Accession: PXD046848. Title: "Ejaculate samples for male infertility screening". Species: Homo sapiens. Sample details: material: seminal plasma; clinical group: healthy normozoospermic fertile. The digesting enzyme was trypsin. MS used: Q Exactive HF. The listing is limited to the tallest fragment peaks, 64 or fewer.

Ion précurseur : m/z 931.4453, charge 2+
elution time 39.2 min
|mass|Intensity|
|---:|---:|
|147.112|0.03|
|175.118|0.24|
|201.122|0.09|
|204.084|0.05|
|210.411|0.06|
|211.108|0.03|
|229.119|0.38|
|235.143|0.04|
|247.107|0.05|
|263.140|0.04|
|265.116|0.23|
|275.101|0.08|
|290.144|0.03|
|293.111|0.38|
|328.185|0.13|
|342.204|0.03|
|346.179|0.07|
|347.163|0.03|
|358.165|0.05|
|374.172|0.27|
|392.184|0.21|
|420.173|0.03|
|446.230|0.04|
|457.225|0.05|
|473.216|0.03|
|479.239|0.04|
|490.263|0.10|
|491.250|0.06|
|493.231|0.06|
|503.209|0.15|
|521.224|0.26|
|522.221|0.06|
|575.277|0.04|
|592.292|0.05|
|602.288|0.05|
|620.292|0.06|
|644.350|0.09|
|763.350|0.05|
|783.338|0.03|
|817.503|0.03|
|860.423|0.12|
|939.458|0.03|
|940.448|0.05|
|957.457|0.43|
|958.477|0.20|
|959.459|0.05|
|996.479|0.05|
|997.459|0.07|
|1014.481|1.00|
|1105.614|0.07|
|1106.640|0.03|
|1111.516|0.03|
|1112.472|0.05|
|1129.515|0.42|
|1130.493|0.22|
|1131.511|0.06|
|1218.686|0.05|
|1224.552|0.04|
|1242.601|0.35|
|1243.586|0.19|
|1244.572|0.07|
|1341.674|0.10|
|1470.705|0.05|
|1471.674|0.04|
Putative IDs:
1) EYVEVLDGPPGSESLDR (prob. 99%)
PTMs: none; Molecular formula: C80H124N20O31; Theoretical neutral mass: 1860.8741 Da; Precursor error: +1.0 ppm; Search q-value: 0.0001; Source protein: CUB domain-containing protein (SPADH, A0A494C103); Position in protein: 78-94; Taxon: Homo sapiens; Precursor neutral mass: 1860.876 Da; Residues whose order the peaks leave open: E1-Y2, G11-S12, S14-L15
Marked peaks: y1 = 175.118, int SL = 201.122, int VE-H2O = 211.108, int VE = 229.119, int YV-CO = 235.143, int YV = 263.140, a2 = 265.116, b2-H2O = 275.101, y2 = 290.144, b2 = 293.111, int VEV = 328.185, int EVL = 342.204, b3-H2O = 374.172, b3 = 392.184, y9^2 = 479.239, y4 = 490.263, int YVEV = 491.250, a4 = 493.231, b4-H2O = 503.209, b4 = 521.224, b5-H2O = 602.288, b5 = 620.292, y7 = 763.350, y8 = 860.423, y9-H2O = 939.458, y9-NH3 = 940.448, y9 = 957.457, y10-H2O = 996.479, y10-NH3 = 997.459, y10 = 1014.481, y11-H2O = 1111.516, y11-NH3 = 1112.472, y11 = 1129.515, y12 = 1242.601, b12 = 1243.586, y13 = 1341.674, y14 = 1470.705